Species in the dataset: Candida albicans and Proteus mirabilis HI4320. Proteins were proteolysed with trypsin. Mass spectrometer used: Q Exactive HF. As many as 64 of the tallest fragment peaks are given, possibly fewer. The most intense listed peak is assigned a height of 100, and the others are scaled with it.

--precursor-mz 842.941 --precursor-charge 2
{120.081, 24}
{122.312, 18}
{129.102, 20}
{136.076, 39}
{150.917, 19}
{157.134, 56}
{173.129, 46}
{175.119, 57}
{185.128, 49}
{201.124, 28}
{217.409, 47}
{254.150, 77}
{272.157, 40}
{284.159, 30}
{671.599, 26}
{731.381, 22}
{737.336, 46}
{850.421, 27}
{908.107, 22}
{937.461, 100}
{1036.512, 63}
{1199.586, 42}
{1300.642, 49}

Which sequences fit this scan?
1. ALSITYVSLSSGETTR [very high]

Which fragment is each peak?
937.461 y_9, 254.150 b_3-H2O, 1036.512 y_10, 175.119 y_1, 157.134 a_2, 185.128 b_2, 1300.642 y_12, 737.336 y_7, 173.129 internal LS-CO, 1199.586 y_11, 272.157 b_3, 136.076 Y immonium, 201.124 internal LS, 850.421 y_8

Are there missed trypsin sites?
Missed sites: 0.

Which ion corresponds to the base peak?
m/z: 937.461 | Ion: y_9 | Description: the last 9 residues (SLSSGETTR), charge 1+

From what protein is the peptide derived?
Plasmid-related protein (PMI2481, B4EWU8, Proteus mirabilis), residues 149 to 164.

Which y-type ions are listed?
y1, y7, y8, y9, y10, y11 and y12.